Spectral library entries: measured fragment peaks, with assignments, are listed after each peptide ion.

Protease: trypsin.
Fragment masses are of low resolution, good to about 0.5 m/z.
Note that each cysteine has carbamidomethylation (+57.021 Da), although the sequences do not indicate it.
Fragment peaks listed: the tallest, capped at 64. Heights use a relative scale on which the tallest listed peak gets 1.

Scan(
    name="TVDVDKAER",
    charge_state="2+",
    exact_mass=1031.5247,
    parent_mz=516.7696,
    ms2=[(173.07,0.27,"a2"),(175.06,0.07,"y1"),(187.04,0.05),(197.09,0.04),(201.05,0.12,"b2"),(242.11,0.03),(274.17,0.02),(297.13,0.03),(298.13,0.02),(304.09,0.05,"y2"),(309.68,0.05,"y5^2"),(315.18,0.02),(316.15,0.18,"b3"),(330.18,0.02),(343.20,0.05),(344.28,0.02),(359.21,0.12,"y6^2"),(369.33,0.03),(375.20,0.20,"y3"),(387.27,0.05,"a4"),(395.98,0.07),(397.30,0.03,"b4-H2O"),(408.04,0.09),(414.31,0.06),(415.27,0.04,"b4"),(416.74,0.82,"y7^2"),(436.33,0.09),(445.39,0.21),(457.34,0.02),(458.36,0.04),(463.52,0.02),(466.26,0.19,"y8^2"),(470.43,0.03),(471.52,0.08),(472.36,0.03),(476.43,0.04),(477.39,0.04),(480.55,0.03),(481.22,0.03),(482.14,0.02),(483.29,0.03),(485.07,0.05),(486.11,0.11),(487.34,0.02),(488.41,0.03),(489.55,0.08),(490.36,0.10),(530.21,0.03,"b5"),(601.33,0.03,"y5-NH3"),(618.34,0.66,"y5"),(619.30,0.07,"y5 iso1"),(658.34,0.02,"b6"),(689.33,0.18),(690.37,0.06),(717.44,0.22,"y6"),(729.42,0.02,"b7"),(790.40,0.22),(791.38,0.08),(814.46,0.04,"y7-H2O"),(815.45,0.03),(832.46,1.00,"y7"),(833.42,0.05,"y7 iso1"),(858.44,0.05,"b8"),(889.54,0.03)]
)
ID confidence: 0.99

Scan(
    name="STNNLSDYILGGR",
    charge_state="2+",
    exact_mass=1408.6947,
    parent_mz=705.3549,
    ms2=[(289.11,0.13,"y3"),(400.15,0.04,"b4-NH3"),(402.25,0.23,"y4"),(417.25,0.04,"b4"),(468.19,0.04),(485.27,0.05),(495.23,0.04),(496.23,0.04),(502.25,0.05,"a5"),(513.21,0.13,"b5-NH3"),(515.32,0.15,"y5"),(530.25,0.20,"b5"),(582.31,0.04),(600.33,0.04,"b6-NH3"),(602.56,0.05),(605.49,0.04),(611.13,0.08),(612.54,0.04),(617.32,0.03,"b6"),(620.01,0.18),(638.66,0.04),(651.58,0.04),(653.44,0.04),(656.62,0.04),(661.49,0.04),(662.55,0.04),(667.41,0.03),(669.65,0.05),(670.36,0.04),(671.46,0.05),(672.61,0.05),(673.59,0.06),(674.49,0.05),(677.06,0.03),(678.42,0.22,"y6"),(679.36,0.04,"y6 iso1"),(732.45,0.05,"b7"),(757.36,0.04),(766.57,0.03),(770.69,0.03),(788.51,0.04),(789.50,0.07),(790.57,0.06),(793.37,0.28,"y7"),(840.53,0.05),(856.57,0.03),(862.58,0.04),(877.18,0.05),(878.16,0.09),(880.46,1.00,"y8"),(881.31,0.04,"y8 iso1"),(895.53,0.05),(956.76,0.04),(974.52,0.03),(975.63,0.07,"y9-H2O"),(976.55,0.06),(991.49,0.05,"b9-NH3"),(993.58,0.14,"y9"),(1008.44,0.08,"b9"),(1103.54,0.04,"b10-H2O"),(1107.62,0.07,"y10"),(1121.55,0.07,"b10"),(1132.80,0.03),(1221.70,0.03,"y11")]
)
ID confidence: 0.99

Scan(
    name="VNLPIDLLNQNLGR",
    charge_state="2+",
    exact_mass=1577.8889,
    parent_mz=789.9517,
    ms2=[(326.25,0.08),(327.25,0.08),(345.32,0.03,"y3"),(439.37,0.05),(459.34,0.14,"y4"),(503.39,0.03),(537.52,0.04,"b5"),(552.36,0.06),(570.50,0.03),(587.47,0.17,"y5"),(588.55,0.03,"y5 iso1"),(606.05,0.04),(617.79,0.05),(618.64,0.13),(627.14,1.00,"y11^2"),(634.50,0.08,"b6-H2O"),(652.46,0.06,"b6"),(665.53,0.04),(669.93,0.03),(674.82,0.05),(675.59,0.04),(683.68,0.75,"y12^2"),(684.45,0.06),(693.55,0.07),(701.47,0.60,"y6"),(702.46,0.16,"y6 iso1"),(705.46,0.05),(725.22,0.04),(745.53,0.04),(747.61,0.05,"b7-H2O"),(748.60,0.08,"b7-NH3"),(765.54,0.03,"b7"),(814.55,0.39,"y7"),(815.52,0.16,"y7 iso1"),(816.55,0.15),(860.87,0.03),(861.63,0.09,"b8-NH3"),(878.59,0.14,"b8"),(879.65,0.06,"b8 iso1"),(887.59,0.24),(925.97,0.03),(927.60,0.21,"y8"),(928.66,0.09,"y8 iso1"),(961.49,0.05),(975.72,0.03,"b9-NH3"),(992.75,0.05,"b9"),(1000.67,0.08),(1021.70,0.03),(1042.69,0.29,"y9"),(1043.67,0.12,"y9 iso1"),(1103.79,0.03,"b10-NH3"),(1120.67,0.05,"b10"),(1121.82,0.03,"b10 iso1"),(1155.80,0.05,"y10"),(1156.81,0.04,"y10 iso1"),(1210.86,0.15),(1234.82,0.04),(1235.80,0.06,"y11-NH3"),(1252.83,0.69,"y11"),(1253.82,0.36,"y11 iso1"),(1267.85,0.10),(1338.96,0.03),(1347.99,0.05),(1348.93,0.04)]
)
ID confidence: 0.99

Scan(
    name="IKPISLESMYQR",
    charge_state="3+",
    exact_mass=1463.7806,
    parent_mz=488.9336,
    ms2=[(175.09,0.10,"y1"),(242.24,0.09,"b2"),(303.27,0.08,"y2"),(330.06,0.08),(342.70,0.26,"y5^2"),(367.24,0.06),(377.30,0.08),(391.33,0.09,"b7^2"),(403.69,0.07),(407.41,0.07,"y6^2"),(412.72,0.07),(417.56,0.07),(426.21,0.09),(431.52,0.10),(443.56,0.06),(444.51,0.06),(445.66,0.06),(449.00,0.07),(452.24,0.07),(453.15,0.07),(454.42,0.08),(457.55,0.14),(458.44,0.07),(461.31,0.07),(463.84,0.06,"y7^2"),(466.30,0.29,"y3"),(507.44,0.08,"y8^2"),(521.20,0.07),(523.69,0.08),(524.54,0.16),(539.49,0.06,"b5"),(540.50,0.08),(549.48,0.06),(550.53,0.08),(553.66,0.06),(561.24,0.06),(567.61,0.07),(569.58,0.08),(574.71,0.06),(575.73,0.08),(580.54,0.30),(581.19,0.12),(581.98,0.06),(584.74,0.07),(589.68,0.07),(590.48,0.08),(597.63,0.23),(601.75,0.06),(603.55,0.19,"y10-H2O^2"),(612.45,1.00,"y10^2"),(613.45,0.30),(626.90,0.19),(629.20,0.07),(639.60,0.06),(645.90,0.09,"b11^2"),(647.23,0.84),(647.96,0.17),(652.58,0.10,"b6"),(667.23,0.06),(676.57,0.12,"y11^2"),(682.72,0.11),(684.32,0.38,"y5"),(781.64,0.16,"b7"),(813.47,0.12,"y6")]
)
ID confidence: 0.99

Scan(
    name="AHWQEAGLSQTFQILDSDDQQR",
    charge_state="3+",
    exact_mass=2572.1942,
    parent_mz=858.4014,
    ms2=[(546.39,0.17,"y4"),(600.44,0.09),(618.25,0.11),(661.34,0.16,"y5"),(669.78,0.12),(679.03,0.10,"b12^2"),(723.38,0.11,"b6"),(726.58,0.09),(728.66,0.09),(731.43,0.13),(732.53,0.13),(733.69,0.21,"y12^2"),(734.57,0.13),(742.77,0.20),(743.39,0.22),(748.36,0.50,"y6"),(749.42,0.13,"y6 iso1"),(752.68,0.09),(773.64,0.10),(780.59,0.09),(781.64,0.13),(785.77,0.09),(786.71,0.09),(790.66,0.40,"b14-H2O^2"),(797.69,0.14,"y13^2"),(799.64,1.00,"b14^2"),(804.37,0.15),(808.49,0.31),(817.20,0.13),(818.56,0.43),(820.92,0.09),(823.66,0.22),(826.96,0.12),(828.12,0.16),(830.34,0.13),(831.72,0.35),(832.66,0.09),(863.33,0.14,"y7"),(864.37,0.12),(893.52,0.25,"b8"),(904.36,0.13),(910.74,0.14),(913.74,0.25,"b16^2"),(932.34,0.14),(943.95,0.12),(949.33,0.09),(957.02,0.14,"b17^2"),(958.53,0.10),(966.72,0.09),(976.43,0.73,"y8"),(977.45,0.25,"y8 iso1"),(980.65,0.09,"b9"),(986.31,0.11),(1005.20,0.11),(1006.09,0.29),(1007.58,0.11),(1030.64,0.11),(1071.68,0.11),(1072.80,0.11),(1076.88,0.09),(1077.73,0.39),(1089.63,0.17,"y9"),(1090.75,0.10,"y9 iso1"),(1200.46,0.15)]
)
ID confidence: 0.99